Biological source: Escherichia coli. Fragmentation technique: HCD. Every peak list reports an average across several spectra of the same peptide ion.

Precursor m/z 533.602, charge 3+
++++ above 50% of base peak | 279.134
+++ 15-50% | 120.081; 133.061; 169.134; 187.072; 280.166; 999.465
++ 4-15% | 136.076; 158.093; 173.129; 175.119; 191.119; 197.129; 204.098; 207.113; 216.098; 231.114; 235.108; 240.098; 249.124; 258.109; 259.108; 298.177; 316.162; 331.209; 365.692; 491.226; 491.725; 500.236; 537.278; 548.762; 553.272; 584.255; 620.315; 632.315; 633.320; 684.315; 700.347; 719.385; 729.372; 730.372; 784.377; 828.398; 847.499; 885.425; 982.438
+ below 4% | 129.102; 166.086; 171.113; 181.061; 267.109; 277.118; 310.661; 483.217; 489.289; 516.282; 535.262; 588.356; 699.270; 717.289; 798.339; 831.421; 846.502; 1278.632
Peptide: SQTVHFQGNPVTVAN
Confidence: 99%
Chemical formula: C69H107N21O23 | Monoisotopic mass: 1597.7849 Da | Intensity explained: 41% | Backbone bonds with an ion: 9 of 14 | From protein: Thiol peroxidase (tpx, P0A862) | Stretches of unproven order: S1-Q2, T3-H5, V11-V13
Labelled peaks: 120.081 = imm F, 133.061 = y1, 187.072 = y2-17, 204.098 = y2, 216.098 = b2, 280.166 = internal PVT-18, 298.177 = internal PVT, 491.226 = b9-18(2+), 491.725 = b9-17(2+), 500.236 = b9(2+), 535.262 = b5-18, 548.762 = b10(2+), 553.272 = b5, 633.320 = y12-17(2+), 700.347 = b6, 828.398 = b7, 885.425 = b8, 982.438 = b9-17, 999.465 = b9, 1278.632 = b12-18